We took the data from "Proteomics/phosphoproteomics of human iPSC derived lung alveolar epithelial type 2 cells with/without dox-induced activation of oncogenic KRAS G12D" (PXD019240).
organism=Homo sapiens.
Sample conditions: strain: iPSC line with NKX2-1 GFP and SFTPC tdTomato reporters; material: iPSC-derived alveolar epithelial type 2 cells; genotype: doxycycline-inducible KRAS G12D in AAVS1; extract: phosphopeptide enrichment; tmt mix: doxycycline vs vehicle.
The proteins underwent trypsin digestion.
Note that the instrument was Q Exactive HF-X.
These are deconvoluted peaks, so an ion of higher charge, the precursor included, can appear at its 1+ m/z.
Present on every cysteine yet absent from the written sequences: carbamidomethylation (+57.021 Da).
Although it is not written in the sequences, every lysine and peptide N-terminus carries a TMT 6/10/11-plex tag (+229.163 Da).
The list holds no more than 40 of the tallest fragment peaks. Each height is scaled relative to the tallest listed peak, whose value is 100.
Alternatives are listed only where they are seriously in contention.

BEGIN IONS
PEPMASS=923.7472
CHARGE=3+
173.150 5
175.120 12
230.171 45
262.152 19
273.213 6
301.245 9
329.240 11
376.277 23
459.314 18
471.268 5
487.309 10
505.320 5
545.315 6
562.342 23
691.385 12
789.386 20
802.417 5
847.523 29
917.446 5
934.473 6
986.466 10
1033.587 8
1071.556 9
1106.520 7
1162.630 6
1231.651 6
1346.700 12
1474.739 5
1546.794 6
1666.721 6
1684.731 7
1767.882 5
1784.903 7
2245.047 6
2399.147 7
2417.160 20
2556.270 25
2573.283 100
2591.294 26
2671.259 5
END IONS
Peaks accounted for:
230.171 → cleaved tag
847.523 → y5
789.386 → b5
262.152 → y2
175.120 → y1
329.240 → b1
986.466 → b7-98
301.245 → a1
1033.587 → y7
1162.630 → y8
1231.651 → y9-98
545.315 → b3
917.446 → b6
1474.739 → y11-98
Likeliest peptide: VSEEDQS[Phospho]LENS[Phospho]EADVKESR (99%)
Modifications: phosphorylation on S7 and phosphorylation on S11 | Formula: C101[13C]8H181N27[15N]2O50P2 | Precursor error: +0.0 ppm | Share of listed intensity explained: 34% | Bond coverage: 9 of 18 | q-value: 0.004 | Source protein: ATP-binding cassette sub-family A member 2 (ABCA2, Q9BZC7) | Protein positions: 1321-1339 | Precursor neutral mass: 2768.220 Da | Stretches of unproven order: S2-E3, E4-D5, S7-S11, A13-D14, V15-E17